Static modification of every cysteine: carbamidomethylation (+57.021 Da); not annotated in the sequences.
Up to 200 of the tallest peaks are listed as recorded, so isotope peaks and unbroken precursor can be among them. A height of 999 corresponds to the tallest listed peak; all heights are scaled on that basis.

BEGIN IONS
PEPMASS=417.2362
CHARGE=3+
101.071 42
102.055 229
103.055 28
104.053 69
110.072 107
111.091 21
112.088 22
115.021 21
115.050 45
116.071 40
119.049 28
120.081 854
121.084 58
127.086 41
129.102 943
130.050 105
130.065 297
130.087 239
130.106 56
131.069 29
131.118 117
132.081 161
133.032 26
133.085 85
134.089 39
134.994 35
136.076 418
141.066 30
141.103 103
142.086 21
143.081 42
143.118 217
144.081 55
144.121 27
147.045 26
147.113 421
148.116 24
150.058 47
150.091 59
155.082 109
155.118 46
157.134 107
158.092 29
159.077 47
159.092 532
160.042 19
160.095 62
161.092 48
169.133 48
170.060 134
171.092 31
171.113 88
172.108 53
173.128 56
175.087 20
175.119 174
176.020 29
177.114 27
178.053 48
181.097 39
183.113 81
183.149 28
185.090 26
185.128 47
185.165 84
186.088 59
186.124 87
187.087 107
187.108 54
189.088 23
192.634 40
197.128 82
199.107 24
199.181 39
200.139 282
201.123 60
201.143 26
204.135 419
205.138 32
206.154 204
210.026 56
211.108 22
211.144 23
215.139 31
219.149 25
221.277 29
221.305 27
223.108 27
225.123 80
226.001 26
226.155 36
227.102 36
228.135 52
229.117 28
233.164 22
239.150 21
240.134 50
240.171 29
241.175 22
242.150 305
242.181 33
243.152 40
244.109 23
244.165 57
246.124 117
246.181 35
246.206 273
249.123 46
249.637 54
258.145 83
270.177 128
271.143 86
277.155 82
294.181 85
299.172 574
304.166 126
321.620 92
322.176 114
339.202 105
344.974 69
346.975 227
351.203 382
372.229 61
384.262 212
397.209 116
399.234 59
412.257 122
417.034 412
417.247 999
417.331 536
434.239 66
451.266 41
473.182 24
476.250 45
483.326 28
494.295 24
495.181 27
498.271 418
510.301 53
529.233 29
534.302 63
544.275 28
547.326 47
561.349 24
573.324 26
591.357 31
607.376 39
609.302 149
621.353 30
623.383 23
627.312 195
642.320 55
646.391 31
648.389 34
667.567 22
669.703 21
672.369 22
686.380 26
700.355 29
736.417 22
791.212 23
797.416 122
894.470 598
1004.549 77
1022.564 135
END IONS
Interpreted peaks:
m/z 129.102: y1-H2O+
m/z 120.081: Imm-F
m/z 894.470: y8+
m/z 147.113: y1+
m/z 204.135: y2+
m/z 498.271: y4+
m/z 351.203: y3+
m/z 200.139: a2+
m/z 130.087: y1-NH3+
m/z 102.055: Imm-E
m/z 627.312: y5+
m/z 609.302: y5-H2O+
m/z 1022.564: y9+
m/z 797.416: y7+
m/z 397.209: internal PGLE
m/z 339.202: b3-NH3+
m/z 186.124: y2-H2O+
m/z 1004.549: y9-H2O+
m/z 121.084: Imm-F M+1
m/z 249.637: y4++
m/z 187.108: y2-NH3+
m/z 510.301: b5+
m/z 228.135: b2+
m/z 205.138: y2+ M+1
m/z 544.275: internal PGLEF
m/z 201.143: a2+ M+1
m/z 148.116: y1+ M+1
m/z 623.383: b6+
m/z 211.108: b2-NH3+
Possible sequences:
#1 NIKPGLEFFGK: 0.99
Molecular formula: C60H92N14O15
Intensity explained: 35%
Cleavages seen: 9 of 10
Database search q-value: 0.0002
Neutral mass: 1248.687 Da
Order taken from the database: N1-I2

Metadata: Digestion enzyme: trypsin. The peak lists were processed by MaxQuant, which moves fragments of known charge to their 1+ m/z.